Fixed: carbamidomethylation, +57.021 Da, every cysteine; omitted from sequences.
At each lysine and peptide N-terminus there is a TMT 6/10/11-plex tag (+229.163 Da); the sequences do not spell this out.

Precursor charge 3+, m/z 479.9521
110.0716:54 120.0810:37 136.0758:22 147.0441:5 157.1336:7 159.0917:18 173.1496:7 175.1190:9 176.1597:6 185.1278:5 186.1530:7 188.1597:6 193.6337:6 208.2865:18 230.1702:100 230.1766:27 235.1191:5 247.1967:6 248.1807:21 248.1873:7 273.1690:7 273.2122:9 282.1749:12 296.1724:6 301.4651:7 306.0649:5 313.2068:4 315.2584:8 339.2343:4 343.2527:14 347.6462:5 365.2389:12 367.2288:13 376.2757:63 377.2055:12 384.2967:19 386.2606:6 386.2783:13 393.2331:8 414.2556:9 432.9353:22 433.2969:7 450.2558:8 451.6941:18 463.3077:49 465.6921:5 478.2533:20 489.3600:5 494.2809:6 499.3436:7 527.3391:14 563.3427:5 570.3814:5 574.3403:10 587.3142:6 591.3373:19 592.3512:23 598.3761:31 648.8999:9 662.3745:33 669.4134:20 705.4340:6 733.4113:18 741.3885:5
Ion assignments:
| m/z | ion |
|---|---|
| 230.1702 | tag ion |
| 376.2757 | y1 |
| 377.2055 | b1 |
| 414.2556 | b2-CH4SO |
| 450.2558 | a2 |
| 463.3077 | y2 |
| 478.2533 | b2 |
| 527.3391 | b3-CH4SO |
| 563.3427 | a3 |
| 574.3403 | y3-H2O |
| 591.3373 | b3 |
| 592.3512 | y3 |
| 598.3761 | b4-CH4SO |
| 662.3745 | b4 |
| 669.4134 | b5-CH4SO |
| 705.4340 | y4 |
| 733.4113 | b5 |
ID: M(+15.99)TIAALESK
Confidence: almost certain
Modified residues: oxidation on M1; Chemical formula: C57[13C]8H114N12[15N]2O19S; Calculated monoisotopic mass: 1436.8314 Da; Error: +2.1 ppm; Cleavages seen: 8 of 8; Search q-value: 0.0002; Species: Homo sapiens; Neutral mass: 1436.834 Da; Order taken from the database: none

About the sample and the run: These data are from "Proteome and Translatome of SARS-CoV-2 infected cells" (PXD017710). The sample comes from Homo sapiens. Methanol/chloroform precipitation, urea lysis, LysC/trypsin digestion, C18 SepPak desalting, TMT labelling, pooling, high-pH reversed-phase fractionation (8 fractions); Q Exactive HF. The sample: run type: fraction series; material: cells; fraction: 6. The digesting enzyme was trypsin. The instrument was Q Exactive HF, and the fragmentation method was HCD.